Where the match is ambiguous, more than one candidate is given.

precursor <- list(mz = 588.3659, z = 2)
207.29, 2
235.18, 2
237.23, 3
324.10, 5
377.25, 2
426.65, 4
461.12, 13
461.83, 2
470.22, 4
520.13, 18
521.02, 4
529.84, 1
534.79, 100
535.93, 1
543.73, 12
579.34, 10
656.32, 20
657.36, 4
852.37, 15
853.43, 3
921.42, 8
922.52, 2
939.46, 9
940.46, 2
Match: [+229.1629]-LVTLPVSFA
Certainty: 99%
Modified residues: a TMT 6/10/11-plex tag on the N-terminus
Chemical formula: C54[13C]4H95N10[15N]O14
Calculated monoisotopic mass: 1174.7165 Da
Mass error: +0.7 ppm
Bonds covered: 3 of 8
Source protein: Leucine-rich repeat-containing protein 59 (LRRC59, Q96AG4)
Location: 97-105
Taxon: Homo sapiens
Order not shown by the fragments: L1-L4, P5-V6, F8-A9
Fragment assignments: 237.23 -> y2; 324.10 -> y3; 520.13 -> y5; 521.02 -> y5+i; 579.34 -> precursor-18(2+); 656.32 -> b4; 657.36 -> b4+i; 852.37 -> b6; 853.43 -> b6+i; 921.42 -> b7-18; 922.52 -> b7-18+i; 939.46 -> b7; 940.46 -> b7+i

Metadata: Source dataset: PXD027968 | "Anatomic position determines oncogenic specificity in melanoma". The material is from Homo sapiens. Sample conditions: strain: WM3918; material: melanoma cells; genotype: CRKL overexpression; extract: anti-V5 immunoprecipitation; multiplexed groups: V5-tagged CRKL bait (6 replicates) and untagged CRKL control (5 replicates). Proteolysis was carried out with trypsin. Spectra were acquired by CID fragmentation; the instrument was Orbitrap Fusion Lumos. Fragment masses are of low resolution, good to about 0.5 m/z.